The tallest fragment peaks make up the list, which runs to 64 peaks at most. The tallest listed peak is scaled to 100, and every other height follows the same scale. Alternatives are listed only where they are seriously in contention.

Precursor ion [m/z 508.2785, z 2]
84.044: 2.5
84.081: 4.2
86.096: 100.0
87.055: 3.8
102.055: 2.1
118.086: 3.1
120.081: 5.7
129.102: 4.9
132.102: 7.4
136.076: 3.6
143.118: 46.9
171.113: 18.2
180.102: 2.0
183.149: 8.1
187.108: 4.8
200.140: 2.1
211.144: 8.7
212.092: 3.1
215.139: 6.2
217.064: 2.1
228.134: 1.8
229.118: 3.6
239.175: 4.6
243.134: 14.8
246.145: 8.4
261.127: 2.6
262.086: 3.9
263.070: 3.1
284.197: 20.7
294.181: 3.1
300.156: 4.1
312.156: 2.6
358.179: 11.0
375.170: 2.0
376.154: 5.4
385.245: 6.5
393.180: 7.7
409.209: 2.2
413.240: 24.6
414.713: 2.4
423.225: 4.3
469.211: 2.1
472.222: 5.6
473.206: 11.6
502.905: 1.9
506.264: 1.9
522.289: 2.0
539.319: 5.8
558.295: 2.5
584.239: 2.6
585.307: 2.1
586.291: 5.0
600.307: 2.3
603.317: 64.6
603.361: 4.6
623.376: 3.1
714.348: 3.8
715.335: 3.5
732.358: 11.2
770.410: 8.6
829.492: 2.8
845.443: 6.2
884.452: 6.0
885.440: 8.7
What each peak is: y1 132.102; y2 246.145; y3 393.180; y4 506.264; y5 603.317; y6 732.358; y7 845.443; b2 171.113; b3 284.197; b4 413.240; b6 623.376; b7 770.410; b8 884.452; y2-H2O 228.134; y2-NH3 229.118; y3-H2O 375.170; y3-NH3 376.154; y5-CH4SO 539.319; y5-NH3 586.291; y6-H2O 714.348; y6-NH3 715.335; a2 143.118; a4 385.245; int. PL-CO 183.149; int. PL 211.144; int. IE-CO 215.139; int. IE 243.134; int. LM(ox) 261.127; int. M(ox)N 262.086; int. PLM(ox) 358.179; int. PLM(ox)N 472.222; immonium E-H2O 84.044; immonium L/I 86.096; immonium N 87.055; immonium E 102.055
Best hit: GIIEPLM(ox)NL (firm)
Chemical formula: C45H78N10O14S; Calculated monoisotopic mass: 1014.5420 Da; Mass error: +0.5 ppm; Intensity explained: 81%; Bonds covered: 7 of 8; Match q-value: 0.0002; Neutral mass: 1014.542 Da; Order not shown by the fragments: G1-I2

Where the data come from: Taxon: Homo sapiens. Conditions of this sample: run type: fraction series; strain: SK-N-MC expressing HLA-A*02:01; material: cells; health: Ewing sarcoma; treatment: interferon gamma; dose: 100 IU/mL; time: 24 h; extract: HLA class I peptides (bb7.2 immunoprecipitation); fraction: 6. Digestion enzyme: none used. For these measurements the instrument was Orbitrap Fusion and fragmentation was done by HCD.